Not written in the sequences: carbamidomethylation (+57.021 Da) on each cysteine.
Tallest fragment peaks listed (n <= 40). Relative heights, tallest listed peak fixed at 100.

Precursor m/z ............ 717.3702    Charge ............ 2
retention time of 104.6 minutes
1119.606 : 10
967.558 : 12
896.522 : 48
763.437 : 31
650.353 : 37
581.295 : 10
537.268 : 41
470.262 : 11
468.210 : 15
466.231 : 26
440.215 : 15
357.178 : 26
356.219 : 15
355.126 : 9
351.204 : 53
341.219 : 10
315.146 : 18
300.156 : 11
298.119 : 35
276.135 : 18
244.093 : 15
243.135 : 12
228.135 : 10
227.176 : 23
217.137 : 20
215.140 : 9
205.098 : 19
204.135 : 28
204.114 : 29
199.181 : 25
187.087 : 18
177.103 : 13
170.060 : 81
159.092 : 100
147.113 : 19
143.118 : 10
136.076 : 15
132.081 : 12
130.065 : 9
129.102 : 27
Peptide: WQENIIIADFGK - 90%
Modified residues: none
Chemical formula: C67H100N16O19
Monoisotopic mass: 1432.7351 Da
Mass error: -6.4 ppm
Intensity explained: 62%
Backbone bonds with an ion: 8 of 11
Taxon: Fusobacterium nucleatum
Order not shown by the fragments: W1-Q2, E3-I5
Peak annotations: 129.102 -> y1-18 | 147.113 -> y1 | 159.092 -> imm W | 177.103 -> internal FG-28 | 199.181 -> internal II-28 | 204.135 -> y2 | 205.098 -> internal FG | 227.176 -> internal II | 228.135 -> internal NI | 244.093 -> internal EN | 298.119 -> b2-17 | 300.156 -> internal IAD | 315.146 -> b2 | 341.219 -> internal NII | 351.204 -> y3 | 357.178 -> internal ENI | 466.231 -> y4 | 470.262 -> internal ENII | 537.268 -> y5 | 650.353 -> y6 | 763.437 -> y7 | 1119.606 -> y10

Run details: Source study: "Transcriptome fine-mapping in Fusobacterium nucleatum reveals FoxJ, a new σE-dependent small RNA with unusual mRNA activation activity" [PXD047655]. Biological source: Fusobacterium nucleatum subsp. nucleatum ATCC 23726. Sample conditions: strain: ATCC 23726; material: cells; genome: NZ_CP028109.1. The digestion used trypsin. Fragmentation: HCD; instrument: Orbitrap Fusion.